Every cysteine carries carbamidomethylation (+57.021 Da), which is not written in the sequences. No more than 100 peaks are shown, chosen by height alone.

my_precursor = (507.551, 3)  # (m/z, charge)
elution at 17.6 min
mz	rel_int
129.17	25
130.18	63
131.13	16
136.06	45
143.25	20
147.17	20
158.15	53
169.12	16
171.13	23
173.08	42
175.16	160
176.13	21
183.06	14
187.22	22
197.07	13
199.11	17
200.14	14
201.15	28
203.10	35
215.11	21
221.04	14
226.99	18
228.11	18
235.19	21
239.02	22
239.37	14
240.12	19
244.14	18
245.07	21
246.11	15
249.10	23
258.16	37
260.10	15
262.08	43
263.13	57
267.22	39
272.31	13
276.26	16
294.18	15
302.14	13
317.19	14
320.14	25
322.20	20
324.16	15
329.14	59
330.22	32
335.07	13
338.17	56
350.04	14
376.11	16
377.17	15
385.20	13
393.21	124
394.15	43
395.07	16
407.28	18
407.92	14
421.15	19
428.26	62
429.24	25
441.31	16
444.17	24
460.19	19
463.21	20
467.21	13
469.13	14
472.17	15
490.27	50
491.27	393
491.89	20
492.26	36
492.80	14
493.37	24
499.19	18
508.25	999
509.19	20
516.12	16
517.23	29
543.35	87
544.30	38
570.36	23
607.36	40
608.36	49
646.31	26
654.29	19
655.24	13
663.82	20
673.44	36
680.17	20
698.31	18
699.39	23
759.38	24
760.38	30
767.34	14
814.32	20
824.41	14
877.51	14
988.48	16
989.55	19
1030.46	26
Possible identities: {"MAEHTQSEDVAM(ox)R": "99%"}
Modifications: oxidation on M12 | Elemental formula: C59H97N19O24S2 | Intensity explained: 13% | Taxon: Prymnesium parvum | Measured neutral mass: 1519.631 Da | Residues whose order the peaks leave open: M1-A2, E3-H4, T5-Q6, S7-E8
Identified fragments: 158.15 (y1-NH3), 175.16 (y1), 203.10 (b2), 322.20 (y2), 393.21 (y3), 394.15 (y3 iso1), 469.13 (b4), 492.26 (y4), 607.36 (y5), 698.31 (b6)

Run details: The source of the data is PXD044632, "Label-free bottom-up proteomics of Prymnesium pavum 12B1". The origin of the sample is Prymnesium parvum. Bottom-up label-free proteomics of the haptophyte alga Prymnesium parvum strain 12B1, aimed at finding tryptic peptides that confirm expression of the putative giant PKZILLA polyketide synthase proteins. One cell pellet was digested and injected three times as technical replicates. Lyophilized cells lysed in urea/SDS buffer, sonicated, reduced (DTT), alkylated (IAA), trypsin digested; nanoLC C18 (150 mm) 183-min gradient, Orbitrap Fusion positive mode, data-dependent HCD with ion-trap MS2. The protein sample was treated with trypsin for digestion. How were the spectra acquired? On Orbitrap Fusion, using HCD. Expect fragment mass errors of up to 0.5 m/z.